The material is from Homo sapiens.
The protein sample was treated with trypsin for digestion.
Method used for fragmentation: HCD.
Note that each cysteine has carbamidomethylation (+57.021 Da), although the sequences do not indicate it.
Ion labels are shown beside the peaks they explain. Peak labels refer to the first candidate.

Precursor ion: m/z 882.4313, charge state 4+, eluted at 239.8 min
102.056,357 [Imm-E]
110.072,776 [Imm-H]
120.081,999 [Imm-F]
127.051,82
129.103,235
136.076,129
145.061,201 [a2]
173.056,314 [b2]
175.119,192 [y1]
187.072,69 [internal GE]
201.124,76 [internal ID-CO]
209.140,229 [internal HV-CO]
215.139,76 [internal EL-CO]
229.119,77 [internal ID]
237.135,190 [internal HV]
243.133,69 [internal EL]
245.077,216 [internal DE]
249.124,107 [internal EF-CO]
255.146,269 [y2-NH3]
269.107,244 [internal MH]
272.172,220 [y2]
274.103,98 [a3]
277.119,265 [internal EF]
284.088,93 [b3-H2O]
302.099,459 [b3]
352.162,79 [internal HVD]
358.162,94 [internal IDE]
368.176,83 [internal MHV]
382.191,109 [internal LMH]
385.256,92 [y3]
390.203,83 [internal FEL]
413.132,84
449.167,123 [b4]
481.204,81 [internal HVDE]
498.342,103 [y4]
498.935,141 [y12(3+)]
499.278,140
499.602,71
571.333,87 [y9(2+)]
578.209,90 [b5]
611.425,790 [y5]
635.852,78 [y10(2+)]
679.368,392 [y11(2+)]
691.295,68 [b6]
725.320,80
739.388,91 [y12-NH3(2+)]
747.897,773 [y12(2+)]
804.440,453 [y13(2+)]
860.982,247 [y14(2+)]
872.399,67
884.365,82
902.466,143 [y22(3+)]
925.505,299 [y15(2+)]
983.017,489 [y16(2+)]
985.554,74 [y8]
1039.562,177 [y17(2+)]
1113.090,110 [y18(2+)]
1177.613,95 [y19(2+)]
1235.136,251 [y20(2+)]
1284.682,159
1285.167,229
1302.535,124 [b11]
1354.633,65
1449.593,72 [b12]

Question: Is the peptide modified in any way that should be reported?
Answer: Yes, the peptide bears deamidation on N1.

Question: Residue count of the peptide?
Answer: Peptide length = 29 residues.

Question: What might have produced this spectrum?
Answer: N(+0.98)GEFELMHVDEFIDELLHSERVCDIILPR, 99%

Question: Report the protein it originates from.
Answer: Pre-mRNA-splicing factor 38A (PRPF38A, Q8NAV1), residues 136 to 164.

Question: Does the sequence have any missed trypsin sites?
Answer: 1: after R21.